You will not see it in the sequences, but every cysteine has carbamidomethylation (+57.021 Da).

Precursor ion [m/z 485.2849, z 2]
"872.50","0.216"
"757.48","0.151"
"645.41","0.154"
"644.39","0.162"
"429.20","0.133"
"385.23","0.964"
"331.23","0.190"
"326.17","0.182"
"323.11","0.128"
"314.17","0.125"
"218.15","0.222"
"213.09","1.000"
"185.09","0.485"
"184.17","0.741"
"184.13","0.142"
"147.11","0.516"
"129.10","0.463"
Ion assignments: 147.11 is y1+ | 218.15 is y2+ | 331.23 is y3+ | 644.39 is y6+ | 757.48 is y7+ | 872.50 is y8+ | 213.09 is b2+ | 326.17 is b3+ | 129.10 is y1-H2O+ | 185.09 is a2+ | 314.17 is int(IAE) | 429.20 is int(DIAE)
Leading candidate: PDIAELLAK (99%)
Modifications: none | Formula: C44H76N10O14 | Calculated mass: 968.5542 Da | Matched intensity: 64% | Backbone bonds with an ion: 6 of 8 | Specificity: one end was not made by the enzyme | Order taken from the database: A4-L6

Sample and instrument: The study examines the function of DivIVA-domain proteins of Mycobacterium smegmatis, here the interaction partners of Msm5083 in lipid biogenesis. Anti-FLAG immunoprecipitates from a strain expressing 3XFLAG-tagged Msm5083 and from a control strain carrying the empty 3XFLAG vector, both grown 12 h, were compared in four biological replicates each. Sample details: organism: Mycobacterium smegmatis; material: cell lysate immunoprecipitate; treatment: anti-FLAG pull-down; time: 12 h growth. Proteolysis was carried out with trypsin. Note that the data were acquired on orbitrap with HCD fragmentation.